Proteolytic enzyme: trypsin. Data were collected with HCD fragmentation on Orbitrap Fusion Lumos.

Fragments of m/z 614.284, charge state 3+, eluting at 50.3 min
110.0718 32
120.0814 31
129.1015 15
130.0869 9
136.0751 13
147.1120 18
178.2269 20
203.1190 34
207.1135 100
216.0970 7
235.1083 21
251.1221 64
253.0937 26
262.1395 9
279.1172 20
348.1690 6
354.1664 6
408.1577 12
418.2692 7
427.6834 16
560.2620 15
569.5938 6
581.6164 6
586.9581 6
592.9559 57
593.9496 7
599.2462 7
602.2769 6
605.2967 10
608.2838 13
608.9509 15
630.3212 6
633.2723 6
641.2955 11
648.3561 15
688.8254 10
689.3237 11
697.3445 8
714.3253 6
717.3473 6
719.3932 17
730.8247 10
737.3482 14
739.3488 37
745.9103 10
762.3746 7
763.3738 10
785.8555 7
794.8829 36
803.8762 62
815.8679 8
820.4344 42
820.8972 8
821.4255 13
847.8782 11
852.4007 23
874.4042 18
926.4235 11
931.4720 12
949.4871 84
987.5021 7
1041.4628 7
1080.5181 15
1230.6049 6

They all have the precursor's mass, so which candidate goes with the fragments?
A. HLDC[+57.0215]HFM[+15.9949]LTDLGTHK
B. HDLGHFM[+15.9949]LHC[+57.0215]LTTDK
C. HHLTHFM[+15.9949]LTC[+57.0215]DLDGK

Answer: B, HDLGHFM[+15.9949]LHC[+57.0215]LTTDK.

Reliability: fairly confident
Explained peaks:
  592.9559 prec-CH4SO 3+
  794.8829 y13 2+
  110.0718 immonium H
  120.0814 immonium F
  253.0937 b2
  852.4007 y14 2+
  147.1120 y1
  874.4042 y7
  427.6834 b7 2+
  560.2620 b5
  129.1015 y1-H2O
  737.3482 y6
  608.2838 prec-H2O 3+
  689.3237 b11 2+
  641.2955 y10 2+
  847.8782 b14 2+
  730.8247 b12-H2O 2+
  130.0869 y1-NH3
  262.1395 y2
  987.5021 y8
  348.1690 b3-H2O
  354.1664 b6 2+